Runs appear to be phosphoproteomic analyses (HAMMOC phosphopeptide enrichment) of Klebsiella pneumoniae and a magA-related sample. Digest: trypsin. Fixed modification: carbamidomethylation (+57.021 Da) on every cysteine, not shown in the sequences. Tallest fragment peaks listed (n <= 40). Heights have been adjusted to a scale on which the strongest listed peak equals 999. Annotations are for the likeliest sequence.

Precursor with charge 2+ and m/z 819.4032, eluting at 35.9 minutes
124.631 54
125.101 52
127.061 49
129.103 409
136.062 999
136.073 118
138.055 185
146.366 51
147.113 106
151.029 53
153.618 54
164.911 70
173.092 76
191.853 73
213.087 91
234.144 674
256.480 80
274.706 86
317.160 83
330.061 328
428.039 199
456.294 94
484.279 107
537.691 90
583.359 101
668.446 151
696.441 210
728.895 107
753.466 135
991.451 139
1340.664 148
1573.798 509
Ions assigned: y1 = 147.113, y2 = 234.144, b4 = 484.279, b5 = 583.359, b6 = 696.441, b7 = 753.466, y1-18 = 129.103, y10-64 = 991.451, b13-64 = 1340.664, a4 = 456.294, a6 = 668.446
Candidate: LRDVVIGM(+15.99)GACTDSK
Confidence: 90%
Molecular formula: C66H116N20O24S2 | Cleavages seen: 6 of 14 | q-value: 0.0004